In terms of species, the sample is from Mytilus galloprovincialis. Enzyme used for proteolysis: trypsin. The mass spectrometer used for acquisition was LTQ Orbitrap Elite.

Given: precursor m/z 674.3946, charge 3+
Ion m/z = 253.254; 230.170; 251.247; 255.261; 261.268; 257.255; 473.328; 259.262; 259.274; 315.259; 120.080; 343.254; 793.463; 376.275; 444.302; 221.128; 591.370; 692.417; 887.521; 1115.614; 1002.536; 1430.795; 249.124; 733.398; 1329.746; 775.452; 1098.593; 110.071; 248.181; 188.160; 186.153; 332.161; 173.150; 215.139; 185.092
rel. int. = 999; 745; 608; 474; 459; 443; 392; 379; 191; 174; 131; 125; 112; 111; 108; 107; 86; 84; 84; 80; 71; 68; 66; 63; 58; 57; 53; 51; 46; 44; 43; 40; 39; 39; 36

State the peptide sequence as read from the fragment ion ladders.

With a charge of 3+, the precursor at m/z 674.3946 amounts to 2020.162 Da as a neutral molecule.

y ions: C-terminus first, starting mass water plus a proton (19.018):
y1 376.275: +357.257 = K(+229.16)
y2 473.328: +97.053 = P
y 887.521: +414.193 = unidentified residues
y 1002.536: +115.015 = D
y 1115.614: +113.078 = L/I
y 1329.746: +214.132 = a gap (could be L/I + T, in either order)
y 1430.795: +101.049 = T
The whole peptide (MH+) lies 590.37 above the last y ion, matching unidentified residues

In the b series, reading runs from the N-terminus and begins at a proton (1.007):
b1 343.254: +342.247 = L/I with the terminal +229.16
b2 444.302: +101.048 = T
b3 591.370: +147.068 = F
b4 692.417: +101.047 = T
b5 793.463: +101.046 = T

From b 793.463, y 1115.614 and the neutral mass: 113.10 = L/I

The steps fix [TMT6plex]-LTFTTLLD{414.193}PK[TMT6plex], where a mass stands for residues that they leave open. Leu and Ile weigh the same, so both are written L.

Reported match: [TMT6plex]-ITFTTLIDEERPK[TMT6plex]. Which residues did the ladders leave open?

EER weighs 414.186, for the gap of 414.193.
Its calculated mass is 2020.161 Da, and the precursor gives 2020.162.

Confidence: 99%
Fragment matches: 376.28 = y(1), 473.33 = y(2), 887.52 = y(5), 1002.54 = y(6), 1115.61 = y(7), 1329.75 = y(9), 1430.80 = y(10), 343.25 = b(1), 444.30 = b(2), 591.37 = b(3), 692.42 = b(4), 793.46 = b(5), 1098.59 = y(7)-NH3, 775.45 = b(5)-H2O, 315.26 = a(1), 120.08 = imm(F), 230.17 = whole tag